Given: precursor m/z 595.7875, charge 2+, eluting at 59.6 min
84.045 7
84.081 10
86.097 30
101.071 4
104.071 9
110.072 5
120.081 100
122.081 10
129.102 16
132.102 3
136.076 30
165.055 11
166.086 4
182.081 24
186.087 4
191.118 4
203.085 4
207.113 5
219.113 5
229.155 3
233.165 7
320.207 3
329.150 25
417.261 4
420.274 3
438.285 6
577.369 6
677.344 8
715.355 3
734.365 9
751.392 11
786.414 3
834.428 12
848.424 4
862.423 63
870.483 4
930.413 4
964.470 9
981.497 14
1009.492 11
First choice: FLREMGQFY [almost certain, 99%]
Chemical formula: C56H79N13O14S | Mass error: +1.2 ppm | Protein match: Up-regulator of cell proliferation (URGCP, Q8TCY9) | Residues: 616-624 | Species: Homo sapiens | Measured neutral mass: 1189.560 Da | Residues the ladder does not order: F1-L2, E4-M5
Ion assignments: 84.05 = imm(E-H2O), 86.10 = imm(L/I), 101.07 = imm(Q), 120.08 = imm(F), 136.08 = imm(Y), 182.08 = y1, 186.09 = int GQ, 233.17 = a2, 329.15 = y2, 417.26 = b3, 677.34 = b5, 734.37 = b6, 834.43 = a7, 862.42 = b7, 930.41 = y7, 981.50 = a8, 1009.49 = b8

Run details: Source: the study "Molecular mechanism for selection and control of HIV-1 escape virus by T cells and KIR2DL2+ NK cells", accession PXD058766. The study's record names Homo sapiens and Human immunodeficiency virus 1. The sample: strain: CD4.221-C*12:02; material: B lymphoblastoid cells; treatment: HIV-1 NL4-3 PolV472A infection; genotype: virus Pol V472A mutant; time: 3 days post infection; extract: HLA class I peptides (W6/32 immunoprecipitation); fraction: odd fraction pool. No enzymatic digestion preceded the measurement of these peptides. Acquisition instrument: Q Exactive HF.